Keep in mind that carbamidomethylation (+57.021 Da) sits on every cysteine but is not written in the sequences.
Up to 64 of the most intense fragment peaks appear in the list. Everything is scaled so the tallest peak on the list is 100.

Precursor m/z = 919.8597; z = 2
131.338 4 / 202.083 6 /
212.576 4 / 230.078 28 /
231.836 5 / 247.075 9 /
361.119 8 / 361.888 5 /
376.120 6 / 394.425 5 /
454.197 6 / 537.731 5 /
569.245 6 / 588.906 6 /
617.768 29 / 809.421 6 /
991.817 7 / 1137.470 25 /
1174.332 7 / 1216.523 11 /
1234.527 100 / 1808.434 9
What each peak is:
ion	m/z
y11+	1137.470
y11++	569.245
y12+ +P	1234.527
y12++	617.768
b2+ +ND	230.078
b3+ +M	361.119
y12-H2O+	1216.523
a2+	202.083
int(DM)	247.075
int(MDE)	376.120
int(PPSGD)	454.197
Match: NDMDEPPSGDFGGDEEK [0.90]
Formula: C74H107N19O34S; Mass error: +5.4 ppm; Explained intensity: 79%; Cleavages seen: 4 of 16; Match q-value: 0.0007; Protein: Chromodomain-helicase-DNA-binding protein 4 (Chd4, Q6PDQ2); Measured neutral mass: 1837.705 Da

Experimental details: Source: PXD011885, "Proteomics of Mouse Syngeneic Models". The sample was prepared from Mus musculus. For digestion, trypsin was used. The measurements used Q Exactive as the mass spectrometer and HCD for fragmentation.